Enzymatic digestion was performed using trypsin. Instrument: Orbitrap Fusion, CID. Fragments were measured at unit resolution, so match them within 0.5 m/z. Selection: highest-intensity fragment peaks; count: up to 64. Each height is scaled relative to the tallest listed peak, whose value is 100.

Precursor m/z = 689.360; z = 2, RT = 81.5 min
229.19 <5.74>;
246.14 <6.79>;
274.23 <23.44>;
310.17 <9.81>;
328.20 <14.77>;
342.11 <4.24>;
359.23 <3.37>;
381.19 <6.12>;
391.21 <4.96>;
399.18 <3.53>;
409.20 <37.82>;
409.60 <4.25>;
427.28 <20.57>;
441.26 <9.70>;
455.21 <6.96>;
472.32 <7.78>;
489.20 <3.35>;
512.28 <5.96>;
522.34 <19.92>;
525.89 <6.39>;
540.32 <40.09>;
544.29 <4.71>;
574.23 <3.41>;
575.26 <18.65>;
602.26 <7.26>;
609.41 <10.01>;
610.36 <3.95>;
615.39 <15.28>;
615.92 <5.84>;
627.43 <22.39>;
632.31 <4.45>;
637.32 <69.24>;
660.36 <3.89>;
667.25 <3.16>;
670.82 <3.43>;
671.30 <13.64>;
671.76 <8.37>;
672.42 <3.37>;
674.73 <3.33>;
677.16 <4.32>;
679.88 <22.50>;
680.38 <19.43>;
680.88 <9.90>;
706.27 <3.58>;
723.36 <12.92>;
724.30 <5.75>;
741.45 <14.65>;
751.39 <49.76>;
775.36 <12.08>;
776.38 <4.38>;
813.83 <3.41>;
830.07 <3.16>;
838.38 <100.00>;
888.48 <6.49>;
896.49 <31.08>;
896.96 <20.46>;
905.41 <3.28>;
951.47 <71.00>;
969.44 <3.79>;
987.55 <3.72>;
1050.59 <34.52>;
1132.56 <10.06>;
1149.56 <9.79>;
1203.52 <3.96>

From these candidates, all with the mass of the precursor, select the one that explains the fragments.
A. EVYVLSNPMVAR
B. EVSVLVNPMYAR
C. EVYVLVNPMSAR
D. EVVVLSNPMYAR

D
In terms of matched b and y ions, the counts are 6 for A, 14 for B, 6 for C and 19 for D.

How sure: 99%
Fragment annotation: y2 at 246.14; b3-H2O at 310.17; b3 at 328.20; y3-H2O at 391.21; a4 at 399.18; y3 at 409.20; b4 at 427.28; a5 at 512.28; b5-H2O at 522.34; y9++ at 525.89; b5 or y4 at 540.32; y10++ at 575.26; b6-H2O at 609.41; b6 at 627.43; y5 at 637.32; parent-H2O++ at 680.38; b7-H2O at 723.36; b7 at 741.45; y6 at 751.39; y7 at 838.38; y8 at 951.47; b9 at 969.44; y9 at 1050.59; b10 at 1132.56; y10 at 1149.56; b11 at 1203.52